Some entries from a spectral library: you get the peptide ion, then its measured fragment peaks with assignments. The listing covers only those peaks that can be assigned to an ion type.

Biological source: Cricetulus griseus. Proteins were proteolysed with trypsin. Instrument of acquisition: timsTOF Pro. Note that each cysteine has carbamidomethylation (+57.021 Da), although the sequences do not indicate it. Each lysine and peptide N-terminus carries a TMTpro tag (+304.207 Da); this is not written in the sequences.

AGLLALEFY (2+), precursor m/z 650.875
120.08;100 [immonium F], 136.08;23 [immonium Y], 329.15;3 [y2], 376.25;3 [b1], 433.27;13 [b2], 518.36;5 [a3], 546.35;47 [b3], 631.44;3 [a4], 659.44;56 [b4], 702.48;4 [a5]
730.48;79 [b5], 843.56;14 [b6], 972.61;7 [b7]
Probability: 99%